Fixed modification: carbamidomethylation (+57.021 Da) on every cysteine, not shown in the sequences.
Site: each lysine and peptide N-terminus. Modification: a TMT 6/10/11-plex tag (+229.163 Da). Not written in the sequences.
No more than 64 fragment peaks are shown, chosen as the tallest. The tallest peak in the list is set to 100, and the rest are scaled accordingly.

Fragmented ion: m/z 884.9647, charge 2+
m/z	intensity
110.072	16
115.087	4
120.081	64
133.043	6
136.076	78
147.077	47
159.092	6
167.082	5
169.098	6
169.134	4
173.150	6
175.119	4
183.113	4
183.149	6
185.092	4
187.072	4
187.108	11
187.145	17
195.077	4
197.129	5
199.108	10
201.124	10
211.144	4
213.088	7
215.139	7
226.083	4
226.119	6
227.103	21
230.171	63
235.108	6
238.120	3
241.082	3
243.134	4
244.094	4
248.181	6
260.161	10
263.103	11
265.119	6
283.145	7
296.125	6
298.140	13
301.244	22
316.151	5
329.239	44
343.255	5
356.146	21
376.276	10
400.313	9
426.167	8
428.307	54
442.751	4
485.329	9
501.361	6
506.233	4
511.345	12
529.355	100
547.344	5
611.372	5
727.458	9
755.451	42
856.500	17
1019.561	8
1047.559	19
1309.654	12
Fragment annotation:
y1 147.077
y2 260.161
b1 329.239
b2 428.307
b3 529.355
b5 755.451
b7 1047.559
b9 1309.654
y2-NH3 243.134
b3-H2O 511.345
a1 301.244
a2 400.313
a3 501.361
a5 727.458
a7 1019.561
internal-VT-H2O 183.113
internal-TL-CO 187.145
internal-TL-H2O 197.129
internal-TP 199.108
internal-VT 201.124
internal-TL 215.139
internal-PE 227.103
internal-FN[Deamidated]-CO 235.108
internal-FN[Deamidated] 263.103
internal-N[Deamidated]VT-H2O 298.140
internal-N[Deamidated]VT 316.151
internal-PEE 356.146
internal-YFN[Deamidated] 426.167
imm. F 120.081
imm. Y 136.076
intact tag 230.171
Proposed sequence: VVTPEEYFN[Deamidated]VTLQ [high, 99%]
Modified residues: deamidation on N9 | Share of listed intensity explained: 79% | Bond coverage: 8 of 12 | From protein: Protein CREG1 (Creg1, O88668) | Residues: 208-220 | Order not fixed by the main ion series: P4-E5, E6-Y7, F8-N9, V10-T11

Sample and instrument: This sample is of Mus musculus origin. Recorded for this sample: strain: C57BL/6J; material: pancreatic islets.